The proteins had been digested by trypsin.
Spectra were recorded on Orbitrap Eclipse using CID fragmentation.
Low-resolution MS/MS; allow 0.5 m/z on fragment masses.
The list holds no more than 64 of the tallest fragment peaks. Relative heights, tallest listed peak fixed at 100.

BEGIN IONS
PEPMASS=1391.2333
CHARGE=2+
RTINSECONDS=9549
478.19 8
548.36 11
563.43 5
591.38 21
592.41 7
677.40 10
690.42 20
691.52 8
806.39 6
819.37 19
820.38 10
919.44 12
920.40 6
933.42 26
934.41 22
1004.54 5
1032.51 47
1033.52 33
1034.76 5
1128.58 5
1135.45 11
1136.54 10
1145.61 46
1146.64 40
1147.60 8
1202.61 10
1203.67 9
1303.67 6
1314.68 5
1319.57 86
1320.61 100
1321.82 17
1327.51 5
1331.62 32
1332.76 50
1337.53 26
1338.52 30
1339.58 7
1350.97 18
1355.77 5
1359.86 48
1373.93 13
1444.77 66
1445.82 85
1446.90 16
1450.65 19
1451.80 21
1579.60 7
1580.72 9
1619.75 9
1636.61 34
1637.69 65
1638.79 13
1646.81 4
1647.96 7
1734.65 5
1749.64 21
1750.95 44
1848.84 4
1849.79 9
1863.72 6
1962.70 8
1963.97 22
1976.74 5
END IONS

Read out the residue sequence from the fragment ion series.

With m/z 1391.2333 and charge 2+, the precursor has a neutral mass of 2780.452 Da.

y ladder (C-terminus first), start = water + proton (19.018):
y(n) 548.36: +529.34 = an unread stretch
y(n) 677.40: +129.04 = E
y(n) 806.39: +128.99 = E
y(n) 919.44: +113.05 = L/I
y(n) 1135.45: +216.01 = possibly D + T, or E + S (order not shown)
y(n) 1337.53: +202.08 = possibly A + M, or D + S, or T + T (order not shown)
y(n) 1450.65: +113.12 = L/I
y(n) 1579.60: +128.95 = E
y(n) 1636.61: +57.01 = G
y(n) 1749.64: +113.03 = L/I
y(n) 1848.84: +99.20 = V
Delta mass, final y ion to intact peptide (MH+): 932.62 = an unread stretch

b series, N-terminal residue first, counted from a proton (1.007):
b2 478.19: +477.18 = possibly F + T, or M(+15.99) + T, after taking off the terminal +229.16 (order not shown)
b3 591.38: +113.19 = L/I
b4 690.42: +99.04 = V
b5 819.37: +128.95 = E
b6 933.42: +114.05 = N
b7 1032.51: +99.09 = V
b8 1145.61: +113.10 = L/I
b9 1202.61: +57.00 = G
b10 1331.62: +129.01 = E
b11 1444.77: +113.15 = L/I
b(n) 1646.81: +202.04 = possibly A + M, or D + S, or T + T (order not shown)

Sequence with mass gaps: {477.18}LVENVLGEL{202.04}{216.01}LEE{529.34}. Read L as L or I.

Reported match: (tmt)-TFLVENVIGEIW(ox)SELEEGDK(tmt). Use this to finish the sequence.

Gap 477.18 -> (tmt)-TF (477.279)
Gap 202.04 -> W(ox) (202.074)
Gap 216.01 -> SE (216.075)
Gap 529.34 -> GDK(tmt) (529.306)
Peptide mass: 2780.453 Da (calculated).

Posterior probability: 0.90
Labelled peaks:
478.19  b2
548.36  y3
563.43  a3
591.38  b3
592.41  b3 iso1
677.40  y4
690.42  b4
691.52  b4 iso1
806.39  y5
819.37  b5
820.38  b5 iso1
919.44  y6
920.40  y6 iso1
933.42  b6
1004.54  a7
1032.51  b7
1033.52  b7 iso1
1128.58  b8-NH3
1135.45  y8
1145.61  b8
1146.64  b8 iso1
1202.61  b9
1203.67  b9 iso1
1303.67  a10
1314.68  b10-NH3
1319.57  y9-H2O
1331.62  b10
1337.53  y9
1444.77  b11
1450.65  y10
1451.80  y10 iso1
1579.60  y11
1619.75  y12-NH3
1636.61  y12
1646.81  b12
1749.64  y13
1848.84  y14